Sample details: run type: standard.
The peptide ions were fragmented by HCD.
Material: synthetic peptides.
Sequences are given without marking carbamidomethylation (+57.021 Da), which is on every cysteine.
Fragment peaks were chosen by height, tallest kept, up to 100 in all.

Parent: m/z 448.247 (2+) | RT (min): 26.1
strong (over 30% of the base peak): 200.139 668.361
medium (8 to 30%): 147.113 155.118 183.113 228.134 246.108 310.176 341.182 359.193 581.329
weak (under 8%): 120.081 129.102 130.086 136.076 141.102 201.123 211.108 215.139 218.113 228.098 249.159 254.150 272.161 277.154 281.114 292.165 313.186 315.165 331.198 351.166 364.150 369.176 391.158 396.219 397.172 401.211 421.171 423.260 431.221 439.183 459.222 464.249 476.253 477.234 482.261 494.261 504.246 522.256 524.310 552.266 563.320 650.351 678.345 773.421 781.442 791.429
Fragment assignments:
y1: 147.113
y2: 310.176
y3: 423.260
y4: 524.310
y5: 581.329
y6: 668.361
y7: 781.442
b2: 228.134
b3: 315.165
y1-H2O: 129.102
y1-NH3: 130.086
y2-H2O: 292.165
y5-H2O: 563.320
y6-H2O: 650.351
b2-NH3: 211.108
a2: 200.139
internal IS-H2O: 183.113
internal IS: 201.123
internal TL: 215.139
internal SGT-H2O: 228.098
internal SGT: 246.108
internal LY-CO: 249.159
internal GTL-H2O: 254.150
internal GTL: 272.161
internal LY: 277.154
internal ISGT: 359.193
immonium Y: 136.076
Call: NISGTLYK [0.99]
Modified residues: none
Molecular formula: C40H66N10O13
Theoretical neutral mass: 894.4811 Da
Matched intensity: 75%
Neutral mass: 894.479 Da
Order taken from the database: none